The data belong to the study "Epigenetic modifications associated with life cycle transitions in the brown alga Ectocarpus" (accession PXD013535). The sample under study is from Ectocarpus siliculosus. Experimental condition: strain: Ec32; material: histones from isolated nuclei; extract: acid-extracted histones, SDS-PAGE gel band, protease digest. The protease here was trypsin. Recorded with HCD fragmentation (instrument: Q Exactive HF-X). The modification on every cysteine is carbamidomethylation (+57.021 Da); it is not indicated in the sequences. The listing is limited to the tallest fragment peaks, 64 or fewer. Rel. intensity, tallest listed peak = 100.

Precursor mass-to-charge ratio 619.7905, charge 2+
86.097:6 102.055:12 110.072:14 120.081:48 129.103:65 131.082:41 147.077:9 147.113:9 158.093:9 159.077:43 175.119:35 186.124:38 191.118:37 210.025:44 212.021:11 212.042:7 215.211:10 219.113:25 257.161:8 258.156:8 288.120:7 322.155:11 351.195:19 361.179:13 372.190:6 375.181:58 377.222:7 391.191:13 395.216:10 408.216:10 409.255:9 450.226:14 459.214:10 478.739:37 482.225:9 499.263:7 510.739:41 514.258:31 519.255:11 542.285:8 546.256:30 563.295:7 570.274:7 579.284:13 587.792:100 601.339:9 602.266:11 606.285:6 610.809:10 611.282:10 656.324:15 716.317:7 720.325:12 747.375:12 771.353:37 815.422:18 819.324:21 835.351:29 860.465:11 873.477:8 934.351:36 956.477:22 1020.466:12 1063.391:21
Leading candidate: FAGKDNFHM[+15.9949]R (99%)
Chemical formula: C54H79N17O15S | Backbone bonds with an ion: 9 of 9 | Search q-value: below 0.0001 | Protein match: Uncharacterized protein (Esi_0148_0063, D8LFF2) | Position in protein: 79-88 | Organism: Ectocarpus siliculosus | Precursor neutral mass: 1237.566 Da
Peak assignments: 110.07 -> H immonium | 120.08 -> F immonium | 158.09 -> y1-NH3 | 175.12 -> y1 | 191.12 -> a2 | 219.11 -> b2 | 257.16 -> int AGK | 258.16 -> y2-CH4SO | 322.16 -> y2 | 372.19 -> int AGKD | 395.22 -> y3-CH4SO | 450.23 -> y7-CH4SO++ | 459.21 -> y3 | 478.74 -> y8-CH4SO++ | 482.23 -> y7++ | 510.74 -> y8++ | 514.26 -> y9-CH4SO++ | 519.26 -> b5 | 542.29 -> y4-CH4SO | 546.26 -> y9++ | 587.79 -> precursor-CH4SO++ | 606.29 -> y4 | 611.28 -> precursor-NH3++ | 656.32 -> y5-CH4SO | 720.33 -> y5 | 771.35 -> y6-CH4SO | 835.35 -> y6 | 956.48 -> y8-CH4SO | 1020.47 -> y8